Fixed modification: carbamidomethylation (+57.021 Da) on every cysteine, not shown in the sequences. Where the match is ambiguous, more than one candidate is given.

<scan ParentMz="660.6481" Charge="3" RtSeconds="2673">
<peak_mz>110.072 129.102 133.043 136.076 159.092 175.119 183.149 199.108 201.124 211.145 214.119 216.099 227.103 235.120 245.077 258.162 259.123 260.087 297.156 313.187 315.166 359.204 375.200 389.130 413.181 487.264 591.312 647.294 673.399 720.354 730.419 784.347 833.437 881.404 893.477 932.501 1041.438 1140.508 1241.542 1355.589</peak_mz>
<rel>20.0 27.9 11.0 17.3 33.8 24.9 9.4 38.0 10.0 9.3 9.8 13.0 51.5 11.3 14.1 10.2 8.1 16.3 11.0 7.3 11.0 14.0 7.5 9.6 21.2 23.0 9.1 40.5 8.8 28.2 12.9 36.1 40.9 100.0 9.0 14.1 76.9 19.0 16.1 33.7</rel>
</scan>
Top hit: IPEWVNTVCPHCGAPSR (almost certain)
PTMs: only the fixed ones
Elemental formula: C85H130N26O25S2
Error: +4.2 ppm
Bonds covered: 11 of 16
Source protein: Leucine--tRNA ligase (leuS, A0AA87NR26)
Measured neutral mass: 1978.922 Da
Order not fixed by the main ion series: I1-P2, E3-V5, G13-A14, P15-S16
Peaks accounted for: y1 at 175.12; y3 at 359.20; y5 at 487.26; y6 at 647.29; y7 at 784.35; y8 at 881.40; y9 at 1041.44; y10 at 1140.51; y11 at 1241.54; y12 at 1355.59; b2 at 211.15; a2 at 183.15; internal PE-CO at 199.11; internal TV at 201.12; internal VN at 214.12; internal NT at 216.10; internal PE at 227.10; internal PH at 235.12; internal VNT-H2O at 297.16; internal VNT at 315.17; internal PEW at 413.18; Imm-H at 110.07; Imm-C(cam) at 133.04; Imm-W at 159.09
Apparently also in the isolation window: SGDEVIESLSER (2+), giving b3 at 260.09; b4 at 389.13; y5 at 591.31; y6 at 720.35; y7 at 833.44; y8 at 932.50

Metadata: Proteolysis: trypsin. For these measurements the instrument was Q Exactive.